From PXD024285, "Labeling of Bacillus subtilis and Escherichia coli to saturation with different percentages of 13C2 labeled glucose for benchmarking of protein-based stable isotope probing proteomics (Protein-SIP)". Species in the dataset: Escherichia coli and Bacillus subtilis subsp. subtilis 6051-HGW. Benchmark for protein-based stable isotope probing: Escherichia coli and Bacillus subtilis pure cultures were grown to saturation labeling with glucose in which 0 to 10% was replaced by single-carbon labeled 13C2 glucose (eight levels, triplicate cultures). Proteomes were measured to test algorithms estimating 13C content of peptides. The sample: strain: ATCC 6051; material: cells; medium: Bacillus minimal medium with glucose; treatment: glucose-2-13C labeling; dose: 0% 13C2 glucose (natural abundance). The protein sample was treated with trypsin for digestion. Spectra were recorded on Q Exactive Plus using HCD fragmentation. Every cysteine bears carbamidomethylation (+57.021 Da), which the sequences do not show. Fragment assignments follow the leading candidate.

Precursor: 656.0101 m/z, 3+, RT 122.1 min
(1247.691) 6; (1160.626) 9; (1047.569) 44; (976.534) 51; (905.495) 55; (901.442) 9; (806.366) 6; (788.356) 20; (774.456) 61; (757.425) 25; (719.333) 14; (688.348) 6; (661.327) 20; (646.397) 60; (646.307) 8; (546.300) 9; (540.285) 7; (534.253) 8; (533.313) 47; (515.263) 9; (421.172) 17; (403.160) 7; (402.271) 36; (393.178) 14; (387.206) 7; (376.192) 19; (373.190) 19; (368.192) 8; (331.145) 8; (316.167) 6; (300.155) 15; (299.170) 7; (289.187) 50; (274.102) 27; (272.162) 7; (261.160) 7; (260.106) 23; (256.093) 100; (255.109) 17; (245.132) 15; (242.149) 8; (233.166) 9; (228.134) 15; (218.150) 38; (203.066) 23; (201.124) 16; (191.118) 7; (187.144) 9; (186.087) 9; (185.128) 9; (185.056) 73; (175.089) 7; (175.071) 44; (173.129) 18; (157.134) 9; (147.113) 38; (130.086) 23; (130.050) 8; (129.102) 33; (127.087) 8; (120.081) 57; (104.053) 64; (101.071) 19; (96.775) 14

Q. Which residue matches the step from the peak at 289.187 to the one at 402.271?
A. Delta = 113.084; match: leucine or isoleucine (L/I) (residue mass 113.084).

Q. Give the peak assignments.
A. {"147.113": "y1", "218.150": "y2", "289.187": "y3", "402.271": "y4", "533.313": "y5", "646.397": "y6", "774.456": "y7", "905.495": "y8", "976.534": "y9", "1047.569": "y10", "1247.691": "y12", "203.066": "b2", "274.102": "b3", "421.172": "b4", "534.253": "b5", "719.333": "b7", "806.366": "b8", "129.102": "y1-H2O", "130.086": "y1-NH3", "201.124": "y2-NH3", "272.162": "y3-NH3", "757.425": "y7-NH3", "185.056": "b2-H2O", "256.093": "b3-H2O", "403.160": "b4-H2O", "788.356": "b8-H2O", "901.442": "b9-H2O", "175.071": "a2", "393.178": "a4", "157.134": "int LA-CO", "185.128": "int LA", "186.087": "int NA", "228.134": "int LN", "233.166": "int FL-CO", "242.149": "int QL", "245.132": "int LM", "260.106": "int MQ", "261.160": "int FL", "299.170": "int LNA", "316.167": "int MIA", "331.145": "int AMQ", "373.190": "int MQL", "387.206": "int LAAM", "101.071": "immonium Q", "104.053": "immonium M", "120.081": "immonium F"}

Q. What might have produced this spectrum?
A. {"DSAFLNASLAAMQLMIAAK": "very strong, 99%"}